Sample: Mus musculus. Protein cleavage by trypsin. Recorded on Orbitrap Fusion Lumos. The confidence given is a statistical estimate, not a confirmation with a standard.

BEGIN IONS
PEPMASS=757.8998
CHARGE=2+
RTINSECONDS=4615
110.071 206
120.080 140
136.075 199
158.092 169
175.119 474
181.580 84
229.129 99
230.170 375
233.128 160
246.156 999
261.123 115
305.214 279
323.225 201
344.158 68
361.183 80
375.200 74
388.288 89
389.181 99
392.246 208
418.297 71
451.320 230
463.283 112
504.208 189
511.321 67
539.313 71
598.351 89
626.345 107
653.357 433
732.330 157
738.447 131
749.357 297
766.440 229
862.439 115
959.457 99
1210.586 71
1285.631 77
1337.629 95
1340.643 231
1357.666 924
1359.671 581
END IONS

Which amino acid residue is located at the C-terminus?
The residue is arginine (R).

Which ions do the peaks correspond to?
y1 +R at 175.119 | y2 +A at 246.156 | y3 +D at 361.183 | y6 +PYQ at 749.357 | y7 +L at 862.439 | b1 +(+304.21)-S at 392.246 | b2 +F at 539.313 | b3 +N at 653.357 | b4 +L at 766.440 | y1-NH3 at 158.092 | y2-NH3 at 229.129 | y3-NH3 at 344.158 | y6-NH3 at 732.330 | y8-NH3 at 959.457 | a2 at 511.321 | a4 at 738.447 | int. PY-CO at 233.128 | int. PY at 261.123 | int. FNL at 375.200 | int. PYQ at 389.181 | int. PYQD at 504.208 | imm. F at 120.080 | imm. Y at 136.075 | intact tag at 305.214

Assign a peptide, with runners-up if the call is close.
1. (+304.21)-SFNLPYQDAR [99%]

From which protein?
ATP-binding cassette sub-family F member 1 (Abcf1, Q6P542), residues 706 to 715.

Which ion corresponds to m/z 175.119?
The peak at m/z 175.119 is y1: the last residue (R), charge 1+.

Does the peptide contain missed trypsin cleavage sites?
Zero.

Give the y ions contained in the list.
y1, y2, y3, y6 and y7.